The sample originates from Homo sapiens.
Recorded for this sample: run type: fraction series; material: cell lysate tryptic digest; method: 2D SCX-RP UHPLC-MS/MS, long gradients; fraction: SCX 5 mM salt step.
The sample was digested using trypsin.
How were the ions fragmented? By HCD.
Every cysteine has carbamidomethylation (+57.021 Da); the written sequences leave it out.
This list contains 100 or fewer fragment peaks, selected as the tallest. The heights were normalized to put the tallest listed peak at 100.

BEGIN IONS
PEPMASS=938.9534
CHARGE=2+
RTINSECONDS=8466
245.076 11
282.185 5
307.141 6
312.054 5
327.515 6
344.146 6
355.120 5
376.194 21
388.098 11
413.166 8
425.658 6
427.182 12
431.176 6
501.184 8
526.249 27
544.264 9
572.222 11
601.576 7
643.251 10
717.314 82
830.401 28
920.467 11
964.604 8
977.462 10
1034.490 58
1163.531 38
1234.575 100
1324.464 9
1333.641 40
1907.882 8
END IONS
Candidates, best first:
- N(deam)EVSLVAEGFLPEDGSGR	99%
PTMs: deamidation on N1
Formula: C80H125N21O31
Theoretical neutral mass: 1875.8850 Da
Mass error: +3.8 ppm
Intensity explained: 78%
Protein: Elongator complex protein 1 (ELP1, O95163)
Precursor neutral mass: 1875.892 Da
Order taken from the database: N1-E2, P12-D14, G15-R18
Explained peaks: 245.076 is b2+, 344.146 is b3+, 376.194 is y4+, 413.166 is b4-H2O+, 431.176 is b4+, 526.249 is b5-H2O+, 544.264 is b5+, 717.314 is y7+, 830.401 is y8+, 977.462 is y9+, 1034.490 is y10+, 1163.531 is y11+, 1234.575 is y12+, 1333.641 is y13+